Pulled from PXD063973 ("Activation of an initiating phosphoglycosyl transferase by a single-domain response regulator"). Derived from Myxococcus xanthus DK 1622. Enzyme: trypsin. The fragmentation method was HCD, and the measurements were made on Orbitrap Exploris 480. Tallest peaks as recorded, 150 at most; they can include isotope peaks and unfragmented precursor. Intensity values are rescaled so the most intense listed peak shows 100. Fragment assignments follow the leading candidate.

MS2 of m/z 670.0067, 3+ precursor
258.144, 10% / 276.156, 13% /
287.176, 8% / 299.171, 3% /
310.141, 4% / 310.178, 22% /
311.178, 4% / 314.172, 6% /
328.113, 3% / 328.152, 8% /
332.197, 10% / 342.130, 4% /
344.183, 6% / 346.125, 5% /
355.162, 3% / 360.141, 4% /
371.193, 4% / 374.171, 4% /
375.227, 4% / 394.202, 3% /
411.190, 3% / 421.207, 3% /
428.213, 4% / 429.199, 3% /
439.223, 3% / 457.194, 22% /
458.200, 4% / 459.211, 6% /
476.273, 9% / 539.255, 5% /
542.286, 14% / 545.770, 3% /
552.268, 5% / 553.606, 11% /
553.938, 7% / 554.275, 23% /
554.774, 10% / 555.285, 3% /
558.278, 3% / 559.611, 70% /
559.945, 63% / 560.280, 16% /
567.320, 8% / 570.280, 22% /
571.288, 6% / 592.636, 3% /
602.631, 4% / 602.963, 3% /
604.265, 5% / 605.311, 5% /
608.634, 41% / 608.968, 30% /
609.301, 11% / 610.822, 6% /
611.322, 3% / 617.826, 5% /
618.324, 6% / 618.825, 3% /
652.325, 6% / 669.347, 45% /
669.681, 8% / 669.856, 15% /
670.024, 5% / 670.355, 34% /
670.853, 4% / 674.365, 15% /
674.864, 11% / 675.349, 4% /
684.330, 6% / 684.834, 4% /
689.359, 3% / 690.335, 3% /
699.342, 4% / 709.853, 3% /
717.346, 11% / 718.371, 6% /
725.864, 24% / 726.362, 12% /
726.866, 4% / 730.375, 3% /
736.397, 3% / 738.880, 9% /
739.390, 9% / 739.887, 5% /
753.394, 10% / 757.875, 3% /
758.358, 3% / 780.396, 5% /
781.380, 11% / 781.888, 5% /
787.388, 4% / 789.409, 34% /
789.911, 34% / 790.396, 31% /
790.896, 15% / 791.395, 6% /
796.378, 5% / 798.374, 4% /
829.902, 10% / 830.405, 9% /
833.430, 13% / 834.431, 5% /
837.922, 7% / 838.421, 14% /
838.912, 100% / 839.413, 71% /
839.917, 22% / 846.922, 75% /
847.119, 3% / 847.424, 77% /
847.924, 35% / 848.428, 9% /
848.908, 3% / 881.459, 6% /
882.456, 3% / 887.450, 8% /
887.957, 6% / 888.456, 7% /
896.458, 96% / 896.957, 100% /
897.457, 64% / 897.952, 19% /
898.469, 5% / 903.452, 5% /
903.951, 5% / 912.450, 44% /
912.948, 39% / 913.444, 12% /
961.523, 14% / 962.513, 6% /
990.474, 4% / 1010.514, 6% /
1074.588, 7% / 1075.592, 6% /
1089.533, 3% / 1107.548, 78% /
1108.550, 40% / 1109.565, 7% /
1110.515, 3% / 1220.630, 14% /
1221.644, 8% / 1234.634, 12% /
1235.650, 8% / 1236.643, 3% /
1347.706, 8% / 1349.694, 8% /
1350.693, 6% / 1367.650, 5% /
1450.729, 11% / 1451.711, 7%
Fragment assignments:
int. PET-H2O	310.14
y2	310.18
y2 iso1	311.18
int. PET	328.15
b3	332.20
int. ETE-H2O	342.13
int. TEL	344.18
int. PEQ	355.16
int. ETE	360.14
int. FPE	374.17
y3-H2O	421.21
y3	439.22
int. PETE	457.19
int. PETE iso1	458.20
y8-NH3²⁺	545.77
y8²⁺	554.28
y8²⁺ iso1	554.77
y13³⁺	559.61
y13³⁺ iso1	559.95
y13³⁺ iso2	560.28
y4	567.32
int. PETEL	570.28
int. PETEL iso1	571.29
y14³⁺	608.63
y14³⁺ iso1	608.97
y14³⁺ iso2	609.30
y9²⁺	610.82
y9²⁺ iso1	611.32
y10²⁺	675.35
y11-NH3²⁺	717.35
y11²⁺	725.86
y11²⁺ iso1	726.36
y11²⁺ iso2	726.87
y5	753.39
y12-H2O²⁺	781.38
y12-H2O²⁺ iso1	781.89
y12²⁺	790.40
y12²⁺ iso1	790.90
y12²⁺ iso2	791.40
y13-H2O²⁺	829.90
y13-H2O²⁺ iso1	830.41
y13²⁺	838.91
y13²⁺ iso1	839.41
y13²⁺ iso2	839.92
y6	881.46
y6 iso1	882.46
y14-H2O²⁺	903.45
y14-H2O²⁺ iso1	903.95
y14²⁺	912.45
y14²⁺ iso1	912.95
y14²⁺ iso2	913.44
y7	1010.51
y8-H2O	1089.53
y8	1107.55
y8 iso1	1108.55
y9	1220.63
y9 iso1	1221.64
y10	1349.69
y10 iso1	1350.69
y11	1450.73
Peptide: AIFPETELPEQWKEYK (confidence 99%)
Modified residues: none
Monoisotopic mass: 2006.9989 Da
Explained intensity: 49%
Cleavages seen: 13 of 15
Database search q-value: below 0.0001
From protein: Ferredoxin (MXAN_3051, Q1D7W4)
Location: 54-69
Neutral mass: 2006.998 Da